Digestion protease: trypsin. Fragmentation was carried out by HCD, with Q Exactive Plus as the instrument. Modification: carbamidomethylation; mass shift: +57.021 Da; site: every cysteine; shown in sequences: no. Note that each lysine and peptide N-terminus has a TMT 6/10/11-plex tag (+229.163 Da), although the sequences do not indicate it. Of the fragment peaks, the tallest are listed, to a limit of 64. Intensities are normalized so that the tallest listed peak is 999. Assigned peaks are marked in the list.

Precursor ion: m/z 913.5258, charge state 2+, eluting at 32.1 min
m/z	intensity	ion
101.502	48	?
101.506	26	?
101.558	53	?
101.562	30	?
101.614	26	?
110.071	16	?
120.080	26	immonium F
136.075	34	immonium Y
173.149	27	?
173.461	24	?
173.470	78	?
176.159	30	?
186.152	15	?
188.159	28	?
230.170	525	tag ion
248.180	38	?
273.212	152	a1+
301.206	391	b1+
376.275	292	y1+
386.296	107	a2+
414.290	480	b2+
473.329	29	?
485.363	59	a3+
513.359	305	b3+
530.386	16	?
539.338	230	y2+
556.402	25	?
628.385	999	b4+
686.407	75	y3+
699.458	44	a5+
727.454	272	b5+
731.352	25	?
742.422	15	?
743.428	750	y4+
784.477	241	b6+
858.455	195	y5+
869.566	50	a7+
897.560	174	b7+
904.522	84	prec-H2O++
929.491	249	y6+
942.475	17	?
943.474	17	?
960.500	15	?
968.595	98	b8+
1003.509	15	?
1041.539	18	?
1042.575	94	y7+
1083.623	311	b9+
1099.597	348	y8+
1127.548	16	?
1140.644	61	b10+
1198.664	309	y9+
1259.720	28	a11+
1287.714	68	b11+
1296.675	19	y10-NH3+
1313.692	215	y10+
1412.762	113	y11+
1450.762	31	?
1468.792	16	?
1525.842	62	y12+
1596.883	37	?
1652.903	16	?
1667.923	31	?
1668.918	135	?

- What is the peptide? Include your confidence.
  ALVDVGLADGFYK
Conf.: firm, 99%
Could also be: none close

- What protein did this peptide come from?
  S-formylglutathione hydrolase (CTHT_0070110, G0SHI2, Chaetomium thermophilum), residues 231 to 243.

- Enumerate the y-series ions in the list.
  y1, y2, y3, y4, y5, y6, y7, y8, y9, y10, y11 and y12.

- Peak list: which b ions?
  b1, b2, b3, b4, b5, b6, b7, b8, b9, b10 and b11.

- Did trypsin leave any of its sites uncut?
  There are none.